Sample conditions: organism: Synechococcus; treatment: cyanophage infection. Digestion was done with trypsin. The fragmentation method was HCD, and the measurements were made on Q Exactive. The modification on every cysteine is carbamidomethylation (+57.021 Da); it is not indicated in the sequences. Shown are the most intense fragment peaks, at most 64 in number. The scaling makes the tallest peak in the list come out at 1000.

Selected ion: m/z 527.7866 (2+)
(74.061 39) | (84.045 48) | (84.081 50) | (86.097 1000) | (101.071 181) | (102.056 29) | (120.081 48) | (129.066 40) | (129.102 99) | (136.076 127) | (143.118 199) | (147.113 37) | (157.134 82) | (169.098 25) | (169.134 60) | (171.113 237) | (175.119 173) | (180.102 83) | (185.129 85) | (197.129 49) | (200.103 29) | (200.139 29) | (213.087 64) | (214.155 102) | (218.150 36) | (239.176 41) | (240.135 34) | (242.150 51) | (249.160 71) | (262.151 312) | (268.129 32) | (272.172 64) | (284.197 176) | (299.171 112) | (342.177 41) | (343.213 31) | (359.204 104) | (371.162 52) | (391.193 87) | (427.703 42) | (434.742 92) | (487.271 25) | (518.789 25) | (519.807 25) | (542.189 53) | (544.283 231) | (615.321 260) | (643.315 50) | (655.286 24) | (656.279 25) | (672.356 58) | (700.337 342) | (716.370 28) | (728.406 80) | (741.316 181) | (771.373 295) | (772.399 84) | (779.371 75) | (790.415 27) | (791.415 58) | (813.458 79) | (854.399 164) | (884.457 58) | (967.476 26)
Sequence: GLLAGDGQAPR - very high
Chemical formula: C44H75N15O15
Monoisotopic mass: 1053.5567 Da
Bonds covered: 7 of 10
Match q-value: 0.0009
Order not shown by the fragments: G1-L2, D6-Q8
Fragment matches:
(74.061 39) (?) | (84.045 48) (immonium Q-NH3) | (84.081 50) (?) | (86.097 1000) (immonium L/I) | (101.071 181) (immonium Q) | (102.056 29) (?) | (120.081 48) (?) | (129.066 40) (internal AG) | (129.102 99) (?) | (136.076 127) (?) | (143.118 199) (a2) | (147.113 37) (?) | (157.134 82) (internal LA-CO) | (169.098 25) (internal AP) | (169.134 60) (?) | (171.113 237) (b2) | (175.119 173) (y1) | (180.102 83) (?) | (185.129 85) (internal LA) | (197.129 49) (?) | (200.103 29) (internal QA) | (200.139 29) (?) | (213.087 64) (?) | (214.155 102) (?) | (218.150 36) (?) | (239.176 41) (?) | (240.135 34) (?) | (242.150 51) (internal LAG) | (249.160 71) (?) | (262.151 312) (?) | (268.129 32) (?) | (272.172 64) (y2) | (284.197 176) (b3) | (299.171 112) (?) | (342.177 41) (?) | (343.213 31) (y3) | (359.204 104) (?) | (371.162 52) (?) | (391.193 87) (?) | (427.703 42) (?) | (434.742 92) (?) | (487.271 25) (?) | (518.789 25) (?) | (519.807 25) (?) | (542.189 53) (?) | (544.283 231) (?) | (615.321 260) (?) | (643.315 50) (y6) | (655.286 24) (?) | (656.279 25) (?) | (672.356 58) (?) | (700.337 342) (y7) | (716.370 28) (?) | (728.406 80) (?) | (741.316 181) (?) | (771.373 295) (y8) | (772.399 84) (?) | (779.371 75) (?) | (790.415 27) (?) | (791.415 58) (?) | (813.458 79) (?) | (854.399 164) (?) | (884.457 58) (y9) | (967.476 26) (?)